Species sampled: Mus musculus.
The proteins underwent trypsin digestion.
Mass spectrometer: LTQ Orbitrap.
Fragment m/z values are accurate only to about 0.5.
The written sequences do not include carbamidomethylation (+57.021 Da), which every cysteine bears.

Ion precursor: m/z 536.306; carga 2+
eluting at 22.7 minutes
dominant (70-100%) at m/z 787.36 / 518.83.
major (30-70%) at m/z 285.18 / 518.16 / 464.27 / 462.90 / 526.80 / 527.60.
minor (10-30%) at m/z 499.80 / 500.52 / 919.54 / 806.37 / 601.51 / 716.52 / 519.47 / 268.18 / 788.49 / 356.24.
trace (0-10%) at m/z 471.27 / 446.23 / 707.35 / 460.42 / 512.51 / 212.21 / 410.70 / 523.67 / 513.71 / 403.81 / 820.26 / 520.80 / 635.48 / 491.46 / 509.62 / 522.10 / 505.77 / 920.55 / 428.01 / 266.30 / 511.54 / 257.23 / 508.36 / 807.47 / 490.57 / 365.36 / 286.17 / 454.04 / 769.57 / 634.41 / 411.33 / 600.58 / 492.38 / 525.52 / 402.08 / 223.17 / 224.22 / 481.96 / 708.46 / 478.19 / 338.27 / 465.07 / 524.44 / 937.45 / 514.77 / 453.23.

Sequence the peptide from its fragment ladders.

Precursor m/z = 536.306, charge = 2+, neutral mass = 1070.597 Da.

y series | from C-terminus | start H2O + H+ (19.018):
y2 266.30: +247.28 = possibly C(+57.02) + S
y3 365.36: +99.06 = V
y4 464.27: +98.91 = V
y5 601.51: +137.24 = H
y6 716.52: +115.01 = D
y7 787.36: +70.84 = A
Interval from the last y ion to the full peptide (MH+): 284.24 = possibly F + H, or H + M(+15.99), or K/Q + R

b ladder, starting at 1.007 for a proton, read from the N-terminus:
b2 285.18: +284.17 = possibly F + H, or H + M(+15.99), or K/Q + R
b3 356.24: +71.06 = A
b4 471.27: +115.03 = D
b6 707.35: +236.08 = possibly H + V
b7 806.37: +99.02 = V
b8 919.54: +113.17 = L/I
Last b ion to whole peptide (MH+, less water): 134.05 = a gap (residues unknown)

Combined: [gap 284.17]ADHVVL[gap 134.05]. These steps give only the mass of each gap. I and L are not distinguished.

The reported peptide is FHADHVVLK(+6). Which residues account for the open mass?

The gap of 284.17 is FH, calculated 284.127.
The gap of 134.05 is K(+6), calculated 134.115.
Its calculated mass is 1070.597 Da, and the precursor gives 1070.597.

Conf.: 99%
Marked peaks: y(7) (787.36) | b(2) (285.18) | y(4) (464.27) | y(8)++ (462.90) | b(8) (919.54) | b(7) (806.37) | y(5) (601.51) | y(6) (716.52) | b(2)-NH3 (268.18) | y(7) 13C (788.49) | b(3) (356.24) | b(4) (471.27) | b(6) (707.35) | b(8) 13C (920.55) | y(2) (266.30) | a(2) (257.23) | b(7) 13C (807.47) | y(3) (365.36) | y(7)-H2O (769.57) | b(6) 13C (708.46) | b(3)-H2O (338.27) | b(4)-H2O (453.23)